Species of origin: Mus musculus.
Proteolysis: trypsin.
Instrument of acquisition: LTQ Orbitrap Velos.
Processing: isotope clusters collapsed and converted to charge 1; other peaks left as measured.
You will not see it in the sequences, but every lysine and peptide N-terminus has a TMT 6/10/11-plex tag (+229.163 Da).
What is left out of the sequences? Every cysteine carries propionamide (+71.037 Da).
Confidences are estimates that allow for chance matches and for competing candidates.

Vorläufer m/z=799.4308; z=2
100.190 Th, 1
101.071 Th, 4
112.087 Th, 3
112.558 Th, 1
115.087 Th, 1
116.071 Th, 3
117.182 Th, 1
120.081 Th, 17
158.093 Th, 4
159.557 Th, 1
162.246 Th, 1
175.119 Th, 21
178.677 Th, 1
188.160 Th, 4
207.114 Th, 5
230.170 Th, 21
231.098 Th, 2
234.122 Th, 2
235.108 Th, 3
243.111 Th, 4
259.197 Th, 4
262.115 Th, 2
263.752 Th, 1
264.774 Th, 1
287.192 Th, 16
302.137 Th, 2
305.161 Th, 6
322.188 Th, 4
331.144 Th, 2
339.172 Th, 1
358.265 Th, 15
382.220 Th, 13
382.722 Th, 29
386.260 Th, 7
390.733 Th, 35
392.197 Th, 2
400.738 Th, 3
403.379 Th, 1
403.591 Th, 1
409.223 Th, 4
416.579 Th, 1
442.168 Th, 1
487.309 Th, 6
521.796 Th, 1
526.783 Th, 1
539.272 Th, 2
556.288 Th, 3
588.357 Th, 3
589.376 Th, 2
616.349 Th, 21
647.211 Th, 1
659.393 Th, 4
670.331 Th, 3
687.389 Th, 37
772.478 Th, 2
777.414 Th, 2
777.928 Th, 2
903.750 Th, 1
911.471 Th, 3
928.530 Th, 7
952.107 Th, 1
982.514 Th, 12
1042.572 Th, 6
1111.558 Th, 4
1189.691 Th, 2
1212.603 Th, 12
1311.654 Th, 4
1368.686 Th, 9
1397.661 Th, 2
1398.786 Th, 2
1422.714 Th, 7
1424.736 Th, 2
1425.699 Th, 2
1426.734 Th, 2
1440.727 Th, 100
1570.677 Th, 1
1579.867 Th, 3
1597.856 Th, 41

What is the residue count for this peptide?
Residues: 12.

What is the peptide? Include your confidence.
- GVTEAIQNFSFR, secure

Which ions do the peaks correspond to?
175.119 is y(1) | 322.188 is y(2) | 409.223 is y(3) | 556.288 is y(4) | 670.331 is y(5) | 911.471 is y(7) | 982.514 is y(8) | 1111.558 is y(9) | 1212.603 is y(10) | 287.192 is b(1) | 386.260 is b(2) | 487.309 is b(3) | 616.349 is b(4) | 687.389 is b(5) | 928.530 is b(7) | 1042.572 is b(8) | 158.093 is y(1)-NH3 | 305.161 is y(2)-NH3 | 392.197 is y(3)-NH3 | 259.197 is a(1) | 358.265 is a(2) | 588.357 is a(4) | 659.393 is a(5) | 1597.856 is precursor | 302.137 is internal-TEA | 101.071 is imm(Q) | 112.087 is imm(R-NH3) | 120.081 is imm(F) | 230.170 is cleaved tag

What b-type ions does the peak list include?
b1, b2, b3, b4, b5, b7 and b8.

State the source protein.
CLIP-associating protein 2 (Clasp2, Q8BRT1), residues 935 to 946.

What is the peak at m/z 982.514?
m/z 982.514: y(8), the last 8 residues (AIQNFSFR), charge 1+.